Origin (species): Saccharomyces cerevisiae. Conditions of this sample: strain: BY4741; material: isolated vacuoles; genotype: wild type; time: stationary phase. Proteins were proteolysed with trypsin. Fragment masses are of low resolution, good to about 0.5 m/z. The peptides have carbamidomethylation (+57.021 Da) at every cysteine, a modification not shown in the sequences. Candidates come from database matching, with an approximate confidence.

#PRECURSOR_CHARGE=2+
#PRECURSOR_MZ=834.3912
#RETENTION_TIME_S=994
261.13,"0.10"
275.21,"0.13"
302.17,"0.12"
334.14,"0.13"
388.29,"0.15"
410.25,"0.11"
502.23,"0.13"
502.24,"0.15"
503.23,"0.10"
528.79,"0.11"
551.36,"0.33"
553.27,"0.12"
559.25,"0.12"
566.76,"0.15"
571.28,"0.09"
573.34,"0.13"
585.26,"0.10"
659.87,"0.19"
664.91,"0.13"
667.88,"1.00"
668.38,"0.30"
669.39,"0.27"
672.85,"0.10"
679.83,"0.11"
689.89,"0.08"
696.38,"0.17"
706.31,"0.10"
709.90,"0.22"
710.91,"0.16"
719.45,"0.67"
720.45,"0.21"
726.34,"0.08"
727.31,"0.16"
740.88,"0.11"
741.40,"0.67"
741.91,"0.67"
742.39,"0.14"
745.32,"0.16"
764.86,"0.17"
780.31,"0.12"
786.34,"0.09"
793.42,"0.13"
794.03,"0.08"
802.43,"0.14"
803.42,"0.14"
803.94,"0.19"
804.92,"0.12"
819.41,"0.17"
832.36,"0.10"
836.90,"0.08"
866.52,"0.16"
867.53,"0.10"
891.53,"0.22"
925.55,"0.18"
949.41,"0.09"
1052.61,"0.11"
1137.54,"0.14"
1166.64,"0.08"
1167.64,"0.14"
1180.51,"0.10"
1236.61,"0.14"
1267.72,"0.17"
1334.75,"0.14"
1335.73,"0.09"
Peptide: GEM(ox)PADQGFPAYLGAK
Confidence: confident, 99%
PTMs: oxidation on M3
Molecular formula: C74H110N18O24S
Error: +1.0 ppm
Share of listed intensity explained: 40%
Bonds covered: 9 of 15
Source protein: V-type proton ATPase catalytic subunit A (VMA1, P17255)
Location: 827-842
Taxon: Saccharomyces cerevisiae
Observed mass: 1666.768 Da
Order not shown by the fragments: G1-E2, P4-A5, D6-Q7, P10-A11, G14-K16
Peaks accounted for: 275.21 [y(3)], 334.14 [b(3)], 388.29 [y(4)], 502.24 [b(5)], 551.36 [y(5)], 667.88 [y(13)++], 719.45 [y(7)], 720.45 [y(7) isotope], 727.31 [b(7)-H2O], 741.40 [y(14)++], 745.32 [b(7)], 802.43 [b(8)], 866.52 [y(8)], 867.53 [y(8) isotope], 949.41 [b(9)], 1166.64 [y(11)], 1334.75 [y(13)], 1335.73 [y(13) isotope]